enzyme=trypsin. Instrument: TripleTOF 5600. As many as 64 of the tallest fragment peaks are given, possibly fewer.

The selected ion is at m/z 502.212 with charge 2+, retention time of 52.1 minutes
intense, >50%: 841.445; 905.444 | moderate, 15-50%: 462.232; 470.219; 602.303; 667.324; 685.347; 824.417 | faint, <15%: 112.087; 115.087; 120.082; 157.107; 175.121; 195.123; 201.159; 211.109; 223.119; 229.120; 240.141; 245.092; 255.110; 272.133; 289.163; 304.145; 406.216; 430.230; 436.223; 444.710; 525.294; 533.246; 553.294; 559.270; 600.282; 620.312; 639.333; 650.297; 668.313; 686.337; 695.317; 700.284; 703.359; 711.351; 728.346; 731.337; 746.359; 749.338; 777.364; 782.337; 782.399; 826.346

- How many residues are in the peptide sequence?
  Residues: 7.

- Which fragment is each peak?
  112.087 → imm R-17
120.082 → imm F
175.121 → y1
272.133 → y2-17
289.163 → y2
304.145 → b2
470.219 → b4-98
602.303 → y5-98
700.284 → y5
731.337 → b6-98
749.338 → y6-98

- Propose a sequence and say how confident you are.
  RM(ox)PS(ph)FNR
Certainty: firm
Competing matches: none

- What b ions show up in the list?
  b2.

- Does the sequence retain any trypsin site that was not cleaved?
  1, located after R1.

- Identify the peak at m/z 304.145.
  The peak at m/z 304.145 is the ion b2, which here means the first 2 residues (RM), charge 1+.

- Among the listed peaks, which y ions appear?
  y1, y2 and y5.